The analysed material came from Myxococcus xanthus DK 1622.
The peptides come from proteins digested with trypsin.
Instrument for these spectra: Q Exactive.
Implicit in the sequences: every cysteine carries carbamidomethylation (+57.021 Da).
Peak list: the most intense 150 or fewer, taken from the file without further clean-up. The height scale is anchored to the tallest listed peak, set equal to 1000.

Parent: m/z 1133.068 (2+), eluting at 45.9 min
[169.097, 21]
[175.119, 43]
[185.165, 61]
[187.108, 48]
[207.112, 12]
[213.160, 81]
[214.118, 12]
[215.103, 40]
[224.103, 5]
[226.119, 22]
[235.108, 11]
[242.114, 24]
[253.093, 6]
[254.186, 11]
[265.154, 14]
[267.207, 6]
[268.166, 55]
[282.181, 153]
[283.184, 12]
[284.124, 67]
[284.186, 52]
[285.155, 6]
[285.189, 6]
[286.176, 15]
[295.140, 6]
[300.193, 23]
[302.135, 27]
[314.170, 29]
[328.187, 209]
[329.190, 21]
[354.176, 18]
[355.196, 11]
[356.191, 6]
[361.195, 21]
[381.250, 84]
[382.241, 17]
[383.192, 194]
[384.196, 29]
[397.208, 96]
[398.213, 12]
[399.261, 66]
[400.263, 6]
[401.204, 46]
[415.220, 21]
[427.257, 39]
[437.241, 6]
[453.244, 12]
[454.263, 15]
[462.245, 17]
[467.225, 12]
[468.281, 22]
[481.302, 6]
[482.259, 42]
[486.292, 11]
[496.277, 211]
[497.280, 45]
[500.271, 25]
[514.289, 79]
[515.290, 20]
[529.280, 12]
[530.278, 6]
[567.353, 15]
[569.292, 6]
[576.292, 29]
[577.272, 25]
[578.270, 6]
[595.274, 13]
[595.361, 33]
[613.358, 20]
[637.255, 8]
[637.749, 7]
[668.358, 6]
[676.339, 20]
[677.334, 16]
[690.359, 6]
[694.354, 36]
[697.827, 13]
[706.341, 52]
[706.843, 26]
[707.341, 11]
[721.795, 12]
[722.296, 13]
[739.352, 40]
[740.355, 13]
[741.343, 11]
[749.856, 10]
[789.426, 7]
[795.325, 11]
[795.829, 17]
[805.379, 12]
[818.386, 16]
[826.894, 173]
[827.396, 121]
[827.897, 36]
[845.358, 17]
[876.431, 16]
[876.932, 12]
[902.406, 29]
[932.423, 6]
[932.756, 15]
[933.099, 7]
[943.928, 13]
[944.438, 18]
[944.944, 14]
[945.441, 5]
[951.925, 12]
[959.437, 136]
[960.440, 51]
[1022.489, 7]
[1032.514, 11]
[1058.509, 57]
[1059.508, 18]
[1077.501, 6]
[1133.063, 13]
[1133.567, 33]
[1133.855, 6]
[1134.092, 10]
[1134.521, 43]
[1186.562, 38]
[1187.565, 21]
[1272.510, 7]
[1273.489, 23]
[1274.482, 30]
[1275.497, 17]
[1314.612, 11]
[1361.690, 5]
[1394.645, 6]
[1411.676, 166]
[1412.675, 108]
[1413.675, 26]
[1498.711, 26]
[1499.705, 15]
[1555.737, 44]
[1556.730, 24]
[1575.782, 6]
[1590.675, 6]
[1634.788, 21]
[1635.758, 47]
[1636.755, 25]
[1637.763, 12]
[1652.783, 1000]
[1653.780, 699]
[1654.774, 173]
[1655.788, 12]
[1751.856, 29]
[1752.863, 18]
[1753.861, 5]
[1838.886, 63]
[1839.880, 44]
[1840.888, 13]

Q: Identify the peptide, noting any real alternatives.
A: IVDVSVPGSPQQVGYYNTWR, 99%

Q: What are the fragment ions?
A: 169.10 -> int VS-H2O | 175.12 -> y1 | 185.17 -> a2 | 187.11 -> int VS | 213.16 -> b2 | 215.10 -> int VD | 224.10 -> int PGS-H2O | 226.12 -> int PQ | 242.11 -> int PGS | 268.17 -> int VSV-H2O | 284.12 -> int DVS-H2O | 285.16 -> int QVG | 286.18 -> int VSV | 300.19 -> a3 | 302.14 -> int DVS | 314.17 -> int VDV | 328.19 -> b3 | 329.19 -> b3 M+1 | 354.18 -> int PQQ | 356.19 -> int QQV | 361.20 -> y2 | 399.26 -> a4 | 400.26 -> a4 M+1 | 401.20 -> int VDVS | 427.26 -> b4 | 453.24 -> int PQQV | 462.25 -> y3 | 467.23 -> int PGSPQ | 486.29 -> a5 | 496.28 -> b5-H2O | 497.28 -> b5-H2O M+1 | 514.29 -> b5 | 515.29 -> b5 M+1 | 576.29 -> y4 | 613.36 -> b6 | 697.83 -> y11-NH3^2 | 706.34 -> y11^2 | 706.84 -> y11^2 M+1 | 707.34 -> y11^2 M+2 | 739.35 -> y5 | 740.36 -> y5 M+1 | 741.34 -> y12-NH3^2 | 749.86 -> y12^2 | 818.39 -> y14-NH3^2 | 826.89 -> y14^2 | 827.40 -> y14^2 M+1 | 827.90 -> y14^2 M+2 | 876.43 -> y15^2 | 876.93 -> y15^2 M+1 | 902.41 -> y6 | 959.44 -> y7 | 960.44 -> y7 M+1 | 1058.51 -> y8 | 1059.51 -> y8 M+1 | 1133.06 -> precursor^2 | 1133.57 -> precursor^2 M+1 | 1186.56 -> y9 | 1187.57 -> y9 M+1 | 1314.61 -> y10 | 1394.65 -> y11-NH3 | 1411.68 -> y11 | 1412.68 -> y11 M+1 | 1413.68 -> y11 M+2 | 1498.71 -> y12 | 1499.71 -> y12 M+1 | 1555.74 -> y13 | 1556.73 -> y13 M+1 | 1634.79 -> y14-H2O | 1635.76 -> y14-NH3 | 1636.76 -> y14-NH3 M+1 | 1637.76 -> y14-NH3 M+2 | 1652.78 -> y14 | 1653.78 -> y14 M+1 | 1654.77 -> y14 M+2 | 1655.79 -> y14 M+3 | 1751.86 -> y15 | 1752.86 -> y15 M+1 | 1753.86 -> y15 M+2 | 1838.89 -> y16 | 1839.88 -> y16 M+1 | 1840.89 -> y16 M+2